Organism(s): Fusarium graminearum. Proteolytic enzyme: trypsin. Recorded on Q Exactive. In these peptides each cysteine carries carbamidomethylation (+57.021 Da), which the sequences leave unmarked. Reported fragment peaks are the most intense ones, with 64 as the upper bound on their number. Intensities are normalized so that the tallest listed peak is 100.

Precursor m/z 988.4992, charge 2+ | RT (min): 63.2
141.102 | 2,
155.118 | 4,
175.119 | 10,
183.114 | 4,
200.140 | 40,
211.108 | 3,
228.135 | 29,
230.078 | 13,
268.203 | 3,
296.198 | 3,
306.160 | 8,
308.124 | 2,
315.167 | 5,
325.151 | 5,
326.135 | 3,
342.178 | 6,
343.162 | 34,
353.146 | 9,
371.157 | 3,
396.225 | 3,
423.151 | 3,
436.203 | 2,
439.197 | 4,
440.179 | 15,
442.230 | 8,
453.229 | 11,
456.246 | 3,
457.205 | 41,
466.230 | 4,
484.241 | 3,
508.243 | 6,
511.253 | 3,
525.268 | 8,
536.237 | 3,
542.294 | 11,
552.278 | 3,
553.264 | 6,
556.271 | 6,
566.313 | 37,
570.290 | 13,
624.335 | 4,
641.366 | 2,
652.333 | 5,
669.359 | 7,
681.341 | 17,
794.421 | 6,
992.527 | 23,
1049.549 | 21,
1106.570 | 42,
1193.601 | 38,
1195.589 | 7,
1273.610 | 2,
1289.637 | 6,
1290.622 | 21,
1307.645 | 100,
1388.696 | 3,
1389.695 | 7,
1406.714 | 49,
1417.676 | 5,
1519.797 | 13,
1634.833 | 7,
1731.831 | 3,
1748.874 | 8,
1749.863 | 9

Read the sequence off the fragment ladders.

Taking the precursor at m/z 988.4992 with its charge of 2+, we get a neutral mass of 1974.984 Da.

Here is the y series, read from the C-terminus and starting from water plus a proton (19.018):
y1 175.119: +156.101 = R
y2 306.160: +131.041 = M
y3 453.229: +147.069 = F
y4 566.313: +113.084 = L/I
y5 681.341: +115.028 = D
y6 794.421: +113.080 = L/I
y8 992.527: +198.106 = a gap (could be P + T, in either order)
y9 1049.549: +57.022 = G
y10 1106.570: +57.021 = G
y11 1193.601: +87.031 = S
y12 1307.645: +114.044 = N
y13 1406.714: +99.069 = V
y14 1519.797: +113.083 = L/I
y15 1634.833: +115.036 = D
y16 1748.874: +114.041 = N
What remains between the final y ion and the whole peptide (MH+)? 227.12 = a gap (could be L/I + N, or Q + V, in either order)

b series | from N-terminus | start H+ (1.007):
b2 228.135: +227.128 = a gap (could be A + R, or L/I + N, or Q + V, in either order)
b3 342.178: +114.043 = N
b4 457.205: +115.027 = D
b5 570.290: +113.085 = L/I
b6 669.359: +99.069 = V

Together the steps give <gap 227.128>NDLVNSGG<gap 198.106>LDLFMR, with each open stretch written as its mass. L = Leu or Ile.

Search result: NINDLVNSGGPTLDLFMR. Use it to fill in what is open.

Gap 227.128 -> NI (227.127)
Gap 198.106 -> PT (198.100)
The whole peptide comes to 1974.983 Da, against 1974.984 measured.

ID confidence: high, 99%
Identified fragments: 175.119: y1; 200.140: a2; 211.108: b2-NH3; 228.135: b2; 230.078: ND internal; 306.160: y2; 325.151: b3-NH3; 342.178: b3; 343.162: IND internal; 436.203: y3-NH3; 439.197: b4-H2O; 440.179: b4-NH3; 442.230: NDLV internal; 453.229: y3; 456.246: INDL internal; 457.205: b4; 542.294: a5; 552.278: b5-H2O; 553.264: b5-NH3; 566.313: y4; 570.290: b5; 641.366: a6; 652.333: b6-NH3; 669.359: b6; 681.341: y5; 794.421: y6; 992.527: y8; 1049.549: y9; 1106.570: y10; 1193.601: y11; 1289.637: y12-H2O; 1290.622: y12-NH3; 1307.645: y12; 1388.696: y13-H2O; 1389.695: y13-NH3; 1406.714: y13; 1519.797: y14; 1634.833: y15; 1731.831: y16-NH3; 1748.874: y16; 1749.863: y16 M+1